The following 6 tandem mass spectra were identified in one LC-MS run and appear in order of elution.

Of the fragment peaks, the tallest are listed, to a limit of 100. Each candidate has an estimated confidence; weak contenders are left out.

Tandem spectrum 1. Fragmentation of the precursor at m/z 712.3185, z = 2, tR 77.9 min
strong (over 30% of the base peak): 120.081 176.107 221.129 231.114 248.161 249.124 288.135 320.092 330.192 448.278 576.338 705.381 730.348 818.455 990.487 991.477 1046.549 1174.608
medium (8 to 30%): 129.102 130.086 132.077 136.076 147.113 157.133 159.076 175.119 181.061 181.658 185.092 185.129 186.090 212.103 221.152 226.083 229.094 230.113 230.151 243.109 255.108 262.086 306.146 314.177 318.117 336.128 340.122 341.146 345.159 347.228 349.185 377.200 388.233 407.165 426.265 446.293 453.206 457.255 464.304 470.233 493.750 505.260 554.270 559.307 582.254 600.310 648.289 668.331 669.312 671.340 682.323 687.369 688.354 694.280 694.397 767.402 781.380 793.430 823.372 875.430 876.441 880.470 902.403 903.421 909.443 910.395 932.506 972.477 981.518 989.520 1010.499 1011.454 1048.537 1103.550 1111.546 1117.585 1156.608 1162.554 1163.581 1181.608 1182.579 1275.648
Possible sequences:
- NM[Oxidation]FLGDPAGNTDR | 90%
Explained intensity: 10%
Bond coverage: 4 of 12
Peak annotations: [(120.081, "imm(F)"), (175.119, "y_1"), (262.086, "b_2"), (345.159, "b_3-CH4SO"), (694.280, "b_6"), (730.348, "y_7"), (902.403, "y_9"), (1162.554, "y_11")]
Probable co-eluting peptide: FTGAGGNLEQTVTK/2 at m/z 711.87, with y_1 147.113, y_2 248.161, b_2 249.124, b_3 306.146, y_3 347.228, y_4 448.278, y_5 576.338, y_6 705.381, y_8 932.506, y_10 1046.549, y_11 1117.585, y_12 1174.608, y_13 1275.648

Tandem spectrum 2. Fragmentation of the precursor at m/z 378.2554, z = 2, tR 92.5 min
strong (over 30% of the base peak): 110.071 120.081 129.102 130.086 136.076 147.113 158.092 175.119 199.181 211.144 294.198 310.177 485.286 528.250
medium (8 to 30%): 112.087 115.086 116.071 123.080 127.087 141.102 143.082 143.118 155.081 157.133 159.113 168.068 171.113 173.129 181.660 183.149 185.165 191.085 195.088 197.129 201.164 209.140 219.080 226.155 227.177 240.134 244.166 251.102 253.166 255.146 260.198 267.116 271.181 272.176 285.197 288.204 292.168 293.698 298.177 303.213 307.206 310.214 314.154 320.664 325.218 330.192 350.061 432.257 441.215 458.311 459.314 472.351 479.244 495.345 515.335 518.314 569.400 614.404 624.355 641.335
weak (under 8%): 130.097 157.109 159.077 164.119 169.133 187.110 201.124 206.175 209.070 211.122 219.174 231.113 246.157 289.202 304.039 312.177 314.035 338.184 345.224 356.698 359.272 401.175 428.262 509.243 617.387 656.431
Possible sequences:
- VSPLVLK | 90%
Explained intensity: 14%
Bond coverage: 6 of 6
Peak annotations: [(129.102, "y_1-H2O"), (130.086, "y_1-NH3"), (147.113, "y_1"), (159.113, "a_2"), (187.110, "b_2"), (260.198, "y_2"), (359.272, "y_3"), (472.351, "y_4"), (569.400, "y_5"), (656.431, "y_6")]

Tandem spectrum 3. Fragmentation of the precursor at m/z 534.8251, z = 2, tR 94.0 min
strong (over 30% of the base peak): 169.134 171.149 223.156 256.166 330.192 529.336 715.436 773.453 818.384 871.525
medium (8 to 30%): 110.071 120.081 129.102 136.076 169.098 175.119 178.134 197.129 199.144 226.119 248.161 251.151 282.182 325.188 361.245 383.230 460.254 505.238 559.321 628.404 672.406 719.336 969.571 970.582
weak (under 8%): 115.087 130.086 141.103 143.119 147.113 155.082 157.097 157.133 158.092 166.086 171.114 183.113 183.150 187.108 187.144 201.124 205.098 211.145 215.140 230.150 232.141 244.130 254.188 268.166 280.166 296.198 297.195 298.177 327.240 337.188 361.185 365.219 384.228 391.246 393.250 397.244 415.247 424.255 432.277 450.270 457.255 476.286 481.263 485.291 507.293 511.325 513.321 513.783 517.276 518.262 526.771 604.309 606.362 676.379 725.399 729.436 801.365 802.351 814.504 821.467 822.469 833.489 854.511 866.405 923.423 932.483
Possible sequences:
- VPVTIVVGER | 99%
Explained intensity: 18%
Bond coverage: 8 of 9
Peak annotations: [(158.092, "y_1-NH3"), (169.134, "a_2"), (175.119, "y_1"), (197.129, "b_2"), (280.166, "y_5^2"), (296.198, "b_3"), (361.185, "y_3"), (397.244, "b_4"), (460.254, "y_4"), (476.286, "y_9-H2O^2"), (485.291, "y_9^2"), (559.321, "y_5"), (672.406, "y_6"), (773.453, "y_7"), (854.511, "y_8-H2O"), (969.571, "y_9")]
Probable co-eluting peptide: VVGVSVPAITK/2 at m/z 535.34, with y_1 147.113, b_2 199.144, y_2 248.161, b_3 256.166, y_3 361.245, y_5 529.336, y_6 628.404, y_7 715.436, y_8 814.504, y_9 871.525

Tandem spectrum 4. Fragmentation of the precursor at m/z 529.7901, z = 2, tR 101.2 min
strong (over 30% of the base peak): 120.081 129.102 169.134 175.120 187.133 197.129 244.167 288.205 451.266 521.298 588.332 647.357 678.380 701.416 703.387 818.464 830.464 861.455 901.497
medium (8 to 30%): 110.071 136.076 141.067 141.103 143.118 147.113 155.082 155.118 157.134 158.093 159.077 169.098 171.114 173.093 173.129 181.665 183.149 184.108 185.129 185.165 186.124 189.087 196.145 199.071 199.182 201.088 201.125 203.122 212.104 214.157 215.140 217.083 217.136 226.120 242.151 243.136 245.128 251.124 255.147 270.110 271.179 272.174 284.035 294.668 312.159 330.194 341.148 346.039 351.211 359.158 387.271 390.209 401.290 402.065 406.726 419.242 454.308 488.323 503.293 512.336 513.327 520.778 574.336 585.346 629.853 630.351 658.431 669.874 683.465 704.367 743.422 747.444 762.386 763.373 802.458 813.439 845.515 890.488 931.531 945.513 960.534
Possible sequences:
- APFGTMPLPK | 90%
Explained intensity: 11%
Bond coverage: 6 of 9
Peak annotations: [(120.081, "imm(F)"), (129.102, "y_1-H2O"), (141.103, "a_2"), (147.113, "y_1"), (169.098, "b_2"), (244.167, "y_2"), (454.308, "y_4"), (585.346, "y_5"), (743.422, "y_7"), (890.488, "y_8")]
Probable co-eluting peptide: GTAELHYLR/2 at m/z 530.28, with b_2 159.077, y_1 175.120, y_2 288.205, b_4 359.158, y_3 451.266, y_4 588.332, y_5 701.416, y_7 901.497

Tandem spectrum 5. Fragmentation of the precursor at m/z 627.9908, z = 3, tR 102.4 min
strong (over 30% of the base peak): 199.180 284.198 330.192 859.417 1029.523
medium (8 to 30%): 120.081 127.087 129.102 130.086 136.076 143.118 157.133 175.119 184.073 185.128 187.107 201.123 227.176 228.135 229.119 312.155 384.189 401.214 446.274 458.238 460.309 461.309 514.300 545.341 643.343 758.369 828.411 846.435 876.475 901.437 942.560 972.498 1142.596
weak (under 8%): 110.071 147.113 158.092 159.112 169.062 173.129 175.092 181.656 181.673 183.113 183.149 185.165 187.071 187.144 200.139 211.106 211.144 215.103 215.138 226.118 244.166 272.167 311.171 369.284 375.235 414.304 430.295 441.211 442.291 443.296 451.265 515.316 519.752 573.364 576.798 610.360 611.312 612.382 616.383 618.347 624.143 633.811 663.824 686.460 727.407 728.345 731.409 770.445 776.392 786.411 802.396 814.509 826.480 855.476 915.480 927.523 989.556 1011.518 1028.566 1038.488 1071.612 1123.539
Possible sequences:
- LAAGYTTTGSIDDAVASLR | 90%
Explained intensity: 23%
Bond coverage: 8 of 18
Peak annotations: [(136.076, "imm(Y)"), (157.133, "a_2"), (158.092, "y_1-NH3"), (175.119, "y_1"), (185.128, "b_2"), (375.235, "y_3"), (446.274, "y_4"), (458.238, "b_5-H2O"), (545.341, "y_5"), (616.383, "y_6"), (731.409, "y_7"), (776.392, "y_15-H2O^2"), (828.411, "y_8-H2O"), (846.435, "y_8"), (1029.523, "y_10-NH3")]
Probable co-eluting peptide: LLGITDEIPER/2 at m/z 628.35, with b_2 227.176, b_3 284.198, y_3 401.214, y_4 514.300, y_5 643.343, y_6 758.369, y_7 859.417, y_8 972.498

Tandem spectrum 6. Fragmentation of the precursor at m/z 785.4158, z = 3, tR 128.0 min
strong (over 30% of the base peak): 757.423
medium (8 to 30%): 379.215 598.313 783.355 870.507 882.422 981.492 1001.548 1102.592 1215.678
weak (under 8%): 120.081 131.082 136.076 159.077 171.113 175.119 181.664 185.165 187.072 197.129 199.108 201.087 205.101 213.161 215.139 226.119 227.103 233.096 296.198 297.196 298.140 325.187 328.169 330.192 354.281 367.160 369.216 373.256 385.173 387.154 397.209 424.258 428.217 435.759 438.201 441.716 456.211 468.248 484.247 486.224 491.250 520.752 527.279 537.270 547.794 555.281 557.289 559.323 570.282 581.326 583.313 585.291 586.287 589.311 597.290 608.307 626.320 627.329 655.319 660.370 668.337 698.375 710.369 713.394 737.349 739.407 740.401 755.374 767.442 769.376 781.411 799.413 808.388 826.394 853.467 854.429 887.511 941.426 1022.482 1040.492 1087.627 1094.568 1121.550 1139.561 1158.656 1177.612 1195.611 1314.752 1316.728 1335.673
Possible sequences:
- SAPEAVAEADVVITMLPTGEVVR | 99%
Explained intensity: 69%
Bond coverage: 17 of 22
Peak annotations: [(131.082, "a_2"), (159.077, "b_2"), (171.113, "int AV"), (175.119, "y_1"), (185.165, "int VI-CO"), (187.072, "int AD"), (197.129, "int IT-H2O"), (199.108, "int PT"), (201.087, "int EA"), (205.101, "int TM-CO"), (213.161, "int VI"), (215.139, "int IT"), (227.103, "int PE"), (233.096, "int TM"), (298.140, "int APE"), (367.160, "b_4-H2O"), (369.216, "int LPTG"), (373.256, "y_3"), (379.215, "y_7^2"), (385.173, "b_4"), (387.154, "int AEAD"), (397.209, "int PEAV"), (428.217, "a_5"), (435.759, "y_8^2"), (438.201, "b_5-H2O"), (456.211, "b_5"), (468.248, "int PEAVA"), (537.270, "b_6-H2O"), (555.281, "b_6"), (559.323, "y_5"), (583.313, "int PTGEVV"), (597.290, "int PEAVAE"), (608.307, "b_7-H2O"), (626.320, "b_7"), (660.370, "y_6"), (737.349, "b_8-H2O"), (739.407, "y_7-H2O"), (740.401, "y_7-NH3"), (757.423, "y_7"), (808.388, "b_9-H2O"), (826.394, "b_9"), (870.507, "y_8"), (941.426, "b_10"), (1001.548, "y_9"), (1022.482, "b_11-H2O"), (1040.492, "b_11"), (1102.592, "y_10"), (1121.550, "b_12-H2O"), (1139.561, "b_12"), (1215.678, "y_11"), (1314.752, "y_12"), (1335.673, "b_14-H2O")]

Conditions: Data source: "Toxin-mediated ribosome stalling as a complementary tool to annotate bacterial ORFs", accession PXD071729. In terms of species, the sample is from Mycobacterium tuberculosis H37Rv. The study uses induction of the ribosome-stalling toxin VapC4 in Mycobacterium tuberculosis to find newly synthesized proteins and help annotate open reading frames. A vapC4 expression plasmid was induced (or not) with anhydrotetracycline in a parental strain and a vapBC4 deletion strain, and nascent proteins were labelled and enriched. Digestion protease: trypsin. The instrument used was Orbitrap Eclipse.